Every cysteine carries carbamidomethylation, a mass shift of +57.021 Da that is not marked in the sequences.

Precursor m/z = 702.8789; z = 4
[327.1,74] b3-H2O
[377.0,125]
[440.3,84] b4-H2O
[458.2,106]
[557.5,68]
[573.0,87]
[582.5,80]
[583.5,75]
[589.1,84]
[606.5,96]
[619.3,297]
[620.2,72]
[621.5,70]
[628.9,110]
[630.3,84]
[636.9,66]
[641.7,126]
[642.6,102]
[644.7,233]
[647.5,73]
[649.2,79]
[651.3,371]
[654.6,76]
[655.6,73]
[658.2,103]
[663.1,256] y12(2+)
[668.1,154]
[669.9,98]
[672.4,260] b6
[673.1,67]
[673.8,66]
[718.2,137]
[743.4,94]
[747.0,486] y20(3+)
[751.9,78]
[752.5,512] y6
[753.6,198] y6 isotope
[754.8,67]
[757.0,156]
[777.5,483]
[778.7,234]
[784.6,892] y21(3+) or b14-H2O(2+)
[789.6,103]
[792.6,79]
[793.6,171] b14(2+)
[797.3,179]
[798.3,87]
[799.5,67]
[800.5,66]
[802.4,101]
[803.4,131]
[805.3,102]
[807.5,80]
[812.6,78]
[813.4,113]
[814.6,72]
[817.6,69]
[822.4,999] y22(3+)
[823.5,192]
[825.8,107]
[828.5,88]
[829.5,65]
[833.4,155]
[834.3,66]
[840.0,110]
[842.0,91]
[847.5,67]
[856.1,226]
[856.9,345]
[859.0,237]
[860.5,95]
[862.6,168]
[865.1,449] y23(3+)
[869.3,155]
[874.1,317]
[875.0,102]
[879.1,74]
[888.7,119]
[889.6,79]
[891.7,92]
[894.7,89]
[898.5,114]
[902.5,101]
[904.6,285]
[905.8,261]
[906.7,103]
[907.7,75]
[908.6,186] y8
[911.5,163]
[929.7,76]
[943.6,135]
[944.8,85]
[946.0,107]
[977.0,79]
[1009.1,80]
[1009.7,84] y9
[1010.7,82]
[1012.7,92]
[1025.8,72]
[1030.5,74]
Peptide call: DTQLITVDEKLDITTITGVPEEHIK (0.99)
Matched intensity: 30%; Order taken from the database: D1-T2, V7-I13, T15-I16, G18-V19, P20-K25

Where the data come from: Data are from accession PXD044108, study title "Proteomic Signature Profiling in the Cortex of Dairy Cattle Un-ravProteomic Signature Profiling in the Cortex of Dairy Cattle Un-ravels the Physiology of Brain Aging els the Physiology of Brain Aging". Sample species: Bos taurus. Experimental condition: material: brain cortex; health: healthy; treatment: adult (7-12 years). Digested with trypsin. Mass spectrometer: LTQ Orbitrap. Fragmentation method: CID. Fragments were measured at unit resolution, so match them within 0.5 m/z.